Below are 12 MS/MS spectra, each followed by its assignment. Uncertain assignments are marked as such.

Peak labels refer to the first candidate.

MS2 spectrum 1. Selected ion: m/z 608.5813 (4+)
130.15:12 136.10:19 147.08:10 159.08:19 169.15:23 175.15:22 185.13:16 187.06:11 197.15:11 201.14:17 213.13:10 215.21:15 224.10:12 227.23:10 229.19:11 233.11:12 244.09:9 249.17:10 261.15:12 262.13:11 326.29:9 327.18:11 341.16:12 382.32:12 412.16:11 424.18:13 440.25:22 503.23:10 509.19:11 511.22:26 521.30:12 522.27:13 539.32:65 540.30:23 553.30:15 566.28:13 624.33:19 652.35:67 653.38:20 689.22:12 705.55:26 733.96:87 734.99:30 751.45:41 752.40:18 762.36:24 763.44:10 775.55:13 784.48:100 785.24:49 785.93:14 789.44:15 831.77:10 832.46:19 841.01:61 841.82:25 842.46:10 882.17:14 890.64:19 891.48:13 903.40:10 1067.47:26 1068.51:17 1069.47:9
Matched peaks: none
Likeliest peptide: none found

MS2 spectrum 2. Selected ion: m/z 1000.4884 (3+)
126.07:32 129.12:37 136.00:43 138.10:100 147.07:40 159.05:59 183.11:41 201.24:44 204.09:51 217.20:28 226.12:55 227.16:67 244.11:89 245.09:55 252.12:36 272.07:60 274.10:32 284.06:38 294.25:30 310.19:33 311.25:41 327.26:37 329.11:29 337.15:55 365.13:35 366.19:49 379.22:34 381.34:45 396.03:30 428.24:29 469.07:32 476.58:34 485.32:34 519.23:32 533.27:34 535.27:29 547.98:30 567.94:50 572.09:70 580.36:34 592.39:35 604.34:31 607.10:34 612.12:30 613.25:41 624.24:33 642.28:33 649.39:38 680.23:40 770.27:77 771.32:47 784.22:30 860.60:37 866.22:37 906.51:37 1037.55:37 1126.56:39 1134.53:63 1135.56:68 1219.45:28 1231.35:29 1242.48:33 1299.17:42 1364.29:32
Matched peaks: none
Likeliest peptide: none found

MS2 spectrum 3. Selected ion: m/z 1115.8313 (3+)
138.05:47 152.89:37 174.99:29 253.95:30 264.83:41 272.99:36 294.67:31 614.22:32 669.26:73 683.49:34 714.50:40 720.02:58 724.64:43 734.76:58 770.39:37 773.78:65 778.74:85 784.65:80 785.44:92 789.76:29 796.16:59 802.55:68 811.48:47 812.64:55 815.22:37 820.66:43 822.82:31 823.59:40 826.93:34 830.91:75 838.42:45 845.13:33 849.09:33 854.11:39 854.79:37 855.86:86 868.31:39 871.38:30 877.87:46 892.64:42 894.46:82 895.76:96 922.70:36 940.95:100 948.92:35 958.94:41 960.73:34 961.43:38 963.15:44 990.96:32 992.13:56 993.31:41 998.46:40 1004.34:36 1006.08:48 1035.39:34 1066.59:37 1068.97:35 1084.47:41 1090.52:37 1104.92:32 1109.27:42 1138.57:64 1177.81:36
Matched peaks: none
Likeliest peptide: no confident match

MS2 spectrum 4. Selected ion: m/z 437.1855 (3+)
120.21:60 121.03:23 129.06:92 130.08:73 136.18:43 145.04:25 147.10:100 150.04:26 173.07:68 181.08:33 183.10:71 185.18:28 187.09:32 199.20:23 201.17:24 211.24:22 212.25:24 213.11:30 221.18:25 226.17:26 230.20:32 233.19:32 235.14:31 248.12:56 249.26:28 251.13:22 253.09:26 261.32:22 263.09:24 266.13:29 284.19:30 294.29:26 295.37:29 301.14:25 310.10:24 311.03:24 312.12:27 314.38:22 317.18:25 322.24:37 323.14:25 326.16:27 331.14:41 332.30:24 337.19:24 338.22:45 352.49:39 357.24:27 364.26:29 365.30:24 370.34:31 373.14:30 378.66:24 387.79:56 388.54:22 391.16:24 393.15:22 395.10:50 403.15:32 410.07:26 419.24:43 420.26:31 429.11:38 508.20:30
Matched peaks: y1 +K 147.10, y2 +T 248.12
Likeliest peptide: KC[+57.0215]T[+79.9663]T[+79.9663]PRGTTK
How sure: 40%
Could also be: KC[+57.0215]TT[+79.9663]PRGTT[+79.9663]K (prob. 20%); KC[+57.0215]TT[+79.9663]PRGT[+79.9663]TK (prob. 20%); KC[+57.0215]T[+79.9663]TPRGTT[+79.9663]K (prob. 5%)
The peaks do not settle the modification site.

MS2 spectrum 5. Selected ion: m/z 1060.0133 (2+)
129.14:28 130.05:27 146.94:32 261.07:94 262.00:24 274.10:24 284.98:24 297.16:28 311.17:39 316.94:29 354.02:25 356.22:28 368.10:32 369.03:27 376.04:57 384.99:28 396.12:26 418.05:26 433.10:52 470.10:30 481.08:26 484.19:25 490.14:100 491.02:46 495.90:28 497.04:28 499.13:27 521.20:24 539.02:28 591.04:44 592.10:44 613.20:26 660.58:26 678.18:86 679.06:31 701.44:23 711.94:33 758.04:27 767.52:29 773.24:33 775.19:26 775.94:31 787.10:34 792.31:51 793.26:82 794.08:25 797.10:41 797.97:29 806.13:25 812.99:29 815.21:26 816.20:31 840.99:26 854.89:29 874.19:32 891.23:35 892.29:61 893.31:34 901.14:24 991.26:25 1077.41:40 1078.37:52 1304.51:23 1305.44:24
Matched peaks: none
Likeliest peptide: unassigned

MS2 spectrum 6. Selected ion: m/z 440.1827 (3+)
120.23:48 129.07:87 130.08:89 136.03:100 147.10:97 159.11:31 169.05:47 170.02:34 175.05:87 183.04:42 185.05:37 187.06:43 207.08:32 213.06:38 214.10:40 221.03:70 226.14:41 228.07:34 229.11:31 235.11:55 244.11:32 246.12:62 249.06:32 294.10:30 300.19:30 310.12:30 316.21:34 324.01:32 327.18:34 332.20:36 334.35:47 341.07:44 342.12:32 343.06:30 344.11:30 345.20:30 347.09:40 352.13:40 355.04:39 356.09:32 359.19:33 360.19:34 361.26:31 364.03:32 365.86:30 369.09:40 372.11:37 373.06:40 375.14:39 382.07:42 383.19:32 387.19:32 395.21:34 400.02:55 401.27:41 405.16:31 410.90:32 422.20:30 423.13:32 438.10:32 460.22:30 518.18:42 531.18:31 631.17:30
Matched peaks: none
Likeliest peptide: unidentified

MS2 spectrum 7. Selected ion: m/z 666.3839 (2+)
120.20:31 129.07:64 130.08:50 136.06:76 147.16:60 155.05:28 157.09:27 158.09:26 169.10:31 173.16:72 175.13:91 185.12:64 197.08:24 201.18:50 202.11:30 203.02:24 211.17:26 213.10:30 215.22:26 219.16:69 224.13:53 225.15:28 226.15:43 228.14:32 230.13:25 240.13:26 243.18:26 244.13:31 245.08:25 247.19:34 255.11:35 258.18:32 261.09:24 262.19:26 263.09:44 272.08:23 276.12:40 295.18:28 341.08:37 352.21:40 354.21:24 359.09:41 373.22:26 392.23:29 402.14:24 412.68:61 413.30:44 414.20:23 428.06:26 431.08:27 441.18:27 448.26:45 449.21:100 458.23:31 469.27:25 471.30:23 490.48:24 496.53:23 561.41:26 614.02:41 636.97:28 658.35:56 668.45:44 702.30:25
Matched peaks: none
Likeliest peptide: none found

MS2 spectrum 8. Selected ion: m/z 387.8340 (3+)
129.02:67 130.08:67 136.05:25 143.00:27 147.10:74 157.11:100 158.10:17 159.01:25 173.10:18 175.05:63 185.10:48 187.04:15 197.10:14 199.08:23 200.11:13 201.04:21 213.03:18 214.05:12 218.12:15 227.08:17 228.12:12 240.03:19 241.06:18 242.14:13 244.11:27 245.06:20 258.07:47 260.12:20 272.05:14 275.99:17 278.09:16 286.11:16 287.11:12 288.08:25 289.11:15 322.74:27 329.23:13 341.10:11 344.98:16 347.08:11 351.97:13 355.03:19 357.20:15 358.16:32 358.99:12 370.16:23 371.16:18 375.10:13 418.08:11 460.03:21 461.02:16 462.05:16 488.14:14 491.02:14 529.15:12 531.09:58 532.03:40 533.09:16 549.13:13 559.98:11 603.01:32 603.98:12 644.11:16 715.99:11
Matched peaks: y1 +K 147.10, y6(2+) 351.97, y11(2+) 531.09, b2 +VS 187.04, b3 +A 258.07, y1-H2O 129.02, precursor-H3PO4(3+) 355.03
Likeliest peptide: VSASGGS[+79.9663]VDSSK via the M+1 peak
How sure: 40%
Could also be: VSAS[+79.9663]GGSVDSSK via the M+1 peak (prob. 25%); VSASGGSVDS[+79.9663]SK via the M+1 peak (prob. 10%)
The peaks do not settle the modification site.

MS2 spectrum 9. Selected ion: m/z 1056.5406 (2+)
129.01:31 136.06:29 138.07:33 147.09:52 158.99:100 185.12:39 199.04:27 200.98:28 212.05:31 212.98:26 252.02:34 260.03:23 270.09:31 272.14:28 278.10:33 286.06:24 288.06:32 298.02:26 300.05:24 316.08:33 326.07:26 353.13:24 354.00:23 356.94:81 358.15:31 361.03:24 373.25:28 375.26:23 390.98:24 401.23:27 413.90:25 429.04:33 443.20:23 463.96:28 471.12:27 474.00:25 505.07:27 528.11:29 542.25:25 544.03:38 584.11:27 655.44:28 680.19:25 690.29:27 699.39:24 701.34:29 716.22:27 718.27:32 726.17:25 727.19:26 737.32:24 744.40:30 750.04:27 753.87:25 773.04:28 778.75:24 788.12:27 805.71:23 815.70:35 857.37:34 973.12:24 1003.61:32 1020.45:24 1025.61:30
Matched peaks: none
Likeliest peptide: no peptide assigned

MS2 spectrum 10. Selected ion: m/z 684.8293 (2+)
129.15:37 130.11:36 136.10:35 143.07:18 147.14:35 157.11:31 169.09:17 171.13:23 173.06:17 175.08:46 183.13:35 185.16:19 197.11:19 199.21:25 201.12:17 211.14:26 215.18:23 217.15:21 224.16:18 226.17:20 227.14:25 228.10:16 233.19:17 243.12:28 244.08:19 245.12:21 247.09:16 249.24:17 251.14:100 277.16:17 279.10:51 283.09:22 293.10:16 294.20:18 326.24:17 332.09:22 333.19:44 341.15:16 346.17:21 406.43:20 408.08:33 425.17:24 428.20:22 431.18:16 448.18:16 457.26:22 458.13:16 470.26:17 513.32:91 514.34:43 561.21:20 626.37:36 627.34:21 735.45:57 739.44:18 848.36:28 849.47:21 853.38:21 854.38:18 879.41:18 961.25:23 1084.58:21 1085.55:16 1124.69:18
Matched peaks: y1 +R 175.08, y8 1124.69, y1-H2O 157.11, y2-NH3 245.12, y5-H3PO4(2+) 279.10, b2-H2O 226.17, b2-NH3 227.14, b3-NH3 470.26, a1 129.15
Likeliest peptide: RSY[+79.9663]LILS[+79.9663]LSR via the M+1 peak
How sure: 30%
Could also be: RS[+79.9663]Y[+79.9663]LILSLSR via the M+1 peak (prob. 20%); RS[+79.9663]YLILS[+79.9663]LSR via the M+1 peak (prob. 10%); DKFKNPFY[+79.9663]TK via the M+1 peak (prob. 5%)

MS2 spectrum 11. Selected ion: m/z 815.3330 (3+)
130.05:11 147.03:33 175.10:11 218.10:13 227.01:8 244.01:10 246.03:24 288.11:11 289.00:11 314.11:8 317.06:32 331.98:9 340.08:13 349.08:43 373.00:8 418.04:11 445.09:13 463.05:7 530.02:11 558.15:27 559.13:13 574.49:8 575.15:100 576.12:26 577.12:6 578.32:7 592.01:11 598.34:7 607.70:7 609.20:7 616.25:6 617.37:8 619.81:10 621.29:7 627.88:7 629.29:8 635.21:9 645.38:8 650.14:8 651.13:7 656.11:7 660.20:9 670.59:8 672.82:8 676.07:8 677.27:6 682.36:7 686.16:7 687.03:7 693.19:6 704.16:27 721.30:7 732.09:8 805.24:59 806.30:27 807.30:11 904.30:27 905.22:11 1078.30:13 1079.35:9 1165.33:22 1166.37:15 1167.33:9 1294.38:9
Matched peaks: none
Likeliest peptide: no peptide assigned

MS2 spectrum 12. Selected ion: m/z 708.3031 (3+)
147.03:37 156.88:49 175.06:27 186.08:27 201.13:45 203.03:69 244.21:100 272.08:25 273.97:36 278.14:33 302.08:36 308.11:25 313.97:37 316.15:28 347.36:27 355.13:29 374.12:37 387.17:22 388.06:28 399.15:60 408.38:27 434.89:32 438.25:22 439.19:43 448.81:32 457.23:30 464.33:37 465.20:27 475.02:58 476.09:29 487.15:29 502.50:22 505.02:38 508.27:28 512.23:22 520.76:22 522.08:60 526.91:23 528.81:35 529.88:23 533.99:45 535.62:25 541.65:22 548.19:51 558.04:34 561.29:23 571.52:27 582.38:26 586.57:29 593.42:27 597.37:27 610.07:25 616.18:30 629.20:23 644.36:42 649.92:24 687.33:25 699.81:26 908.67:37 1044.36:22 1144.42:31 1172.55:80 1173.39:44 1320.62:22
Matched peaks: none
Likeliest peptide: unidentified

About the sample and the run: The material is from Mus musculus. Measurements were performed with Orbitrap Fusion Lumos as the instrument. Expect fragment mass errors of up to 0.5 m/z.